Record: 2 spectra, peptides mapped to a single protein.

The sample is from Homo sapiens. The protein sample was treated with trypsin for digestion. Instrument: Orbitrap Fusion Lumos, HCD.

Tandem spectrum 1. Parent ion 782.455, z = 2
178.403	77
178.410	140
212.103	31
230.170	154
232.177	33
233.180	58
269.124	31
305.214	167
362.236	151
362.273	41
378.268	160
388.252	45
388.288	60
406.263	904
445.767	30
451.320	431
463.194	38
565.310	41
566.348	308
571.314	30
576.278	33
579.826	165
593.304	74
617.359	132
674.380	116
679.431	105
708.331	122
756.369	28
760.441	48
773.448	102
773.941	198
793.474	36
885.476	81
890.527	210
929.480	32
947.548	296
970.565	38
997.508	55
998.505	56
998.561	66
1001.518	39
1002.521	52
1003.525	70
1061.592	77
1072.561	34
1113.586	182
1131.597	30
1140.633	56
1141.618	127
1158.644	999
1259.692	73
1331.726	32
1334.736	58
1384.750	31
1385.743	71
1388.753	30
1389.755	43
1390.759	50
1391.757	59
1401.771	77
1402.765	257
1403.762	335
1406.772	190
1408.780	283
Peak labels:
internal PN 212.103
internal PNG 269.124
cleaved tag 305.214
a1 378.268
b1 406.263
y5^2+ 445.767
y1 451.320
y2 566.348
y8-NH3^2+ 571.314
y8^2+ 579.826
internal PNGPNI 593.304
b3 617.359
b4 674.380
y3 679.431
prec-H2O^2+ 773.448
prec-NH3^2+ 773.941
y4 793.474
b6 885.476
y5 890.527
y6 947.548
a7 970.565
b7 998.561
y7 1061.592
b8 1113.586
y8-H2O 1140.633
y8-NH3 1141.618
y8 1158.644
Best match: [TMTpro]-TPNGPNIDK[TMTpro] (confidence 0.99)

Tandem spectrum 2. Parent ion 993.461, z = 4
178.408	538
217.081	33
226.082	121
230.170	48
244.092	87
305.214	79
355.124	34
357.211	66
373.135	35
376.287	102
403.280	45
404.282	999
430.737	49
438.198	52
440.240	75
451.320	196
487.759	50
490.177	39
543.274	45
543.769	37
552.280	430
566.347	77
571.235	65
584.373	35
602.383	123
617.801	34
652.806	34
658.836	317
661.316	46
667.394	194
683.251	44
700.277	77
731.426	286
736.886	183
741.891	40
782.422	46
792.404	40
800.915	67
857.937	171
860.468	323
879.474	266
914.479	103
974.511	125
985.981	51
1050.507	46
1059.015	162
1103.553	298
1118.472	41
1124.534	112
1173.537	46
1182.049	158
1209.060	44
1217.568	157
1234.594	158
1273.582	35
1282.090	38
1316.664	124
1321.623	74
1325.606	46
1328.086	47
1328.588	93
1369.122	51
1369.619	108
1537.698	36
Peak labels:
internal SE 217.081
internal EN-H2O 226.082
internal EN 244.092
cleaved tag 305.214
internal EEN-H2O 355.124
internal EEN 373.135
a1 376.287
b1 404.282
internal PPEN 438.198
y5^2+ 440.240
y1 451.320
y2 566.347
internal PTEEN 571.235
b3-H2O 584.373
b3 602.383
y9^2+ 658.836
y3 667.394
internal PTEENE 700.277
b4 731.426
y10^2+ 736.886
y4 782.422
y11-NH3^2+ 792.404
y11^2+ 800.915
y12^2+ 857.937
b5 860.468
y5 879.474
y13^2+ 914.479
b6 974.511
y14-NH3^2+ 985.981
y15-NH3^2+ 1050.507
y15^2+ 1059.015
b7 1103.553
y16^2+ 1124.534
y17-NH3^2+ 1173.537
y17^2+ 1182.049
y18-NH3^2+ 1209.060
y18^2+ 1217.568
b8 1234.594
y19-NH3^2+ 1273.582
y19^2+ 1282.090
y9 1316.664
b9 1321.623
y20^2+ 1325.606
b20^2+ 1328.086
b20^2+ 13C 1328.588
y21^2+ 1369.122
y21^2+ 13C 1369.619
b11 1537.698
Best match: [TMTpro]-VPTEENEMSSEADMEC[Carbamidomethyl]LNQRPPENPDTDK[TMTpro] (confidence 0.99)

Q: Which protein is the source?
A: Heat shock protein 105 kDa (HSPH1, Q92598).

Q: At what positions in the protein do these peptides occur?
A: VPTEENEMSSEADMECLNQRPPENPDTDK (501-529), TPNGPNIDK (815-823).

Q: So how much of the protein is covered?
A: Covered: 38 of 858 residues = 4%.